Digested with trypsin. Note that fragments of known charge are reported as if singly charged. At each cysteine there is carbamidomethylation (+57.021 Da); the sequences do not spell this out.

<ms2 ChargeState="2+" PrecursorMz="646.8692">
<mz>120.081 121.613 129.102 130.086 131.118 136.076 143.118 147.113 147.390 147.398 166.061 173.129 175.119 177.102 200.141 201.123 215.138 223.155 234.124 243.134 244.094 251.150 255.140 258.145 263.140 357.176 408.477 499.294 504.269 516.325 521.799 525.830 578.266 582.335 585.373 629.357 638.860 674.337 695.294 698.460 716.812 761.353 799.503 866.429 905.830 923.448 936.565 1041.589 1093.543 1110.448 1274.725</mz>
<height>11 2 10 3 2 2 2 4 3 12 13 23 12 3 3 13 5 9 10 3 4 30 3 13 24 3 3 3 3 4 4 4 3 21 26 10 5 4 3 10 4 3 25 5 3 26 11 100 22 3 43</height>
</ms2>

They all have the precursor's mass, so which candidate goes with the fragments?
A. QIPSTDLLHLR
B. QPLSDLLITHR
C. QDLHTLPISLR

C - QDLHTLPISLR. Count the b and y ions that match: 1 for A, 1 for B and 7 for C.

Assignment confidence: firm, 99%
Peak annotations: y1 = 175.119, b2 = 244.094, b3 = 357.176, y9-H2O++ = 516.325, y5 = 585.373, y6 = 698.460, y7 = 799.503, y8 = 936.565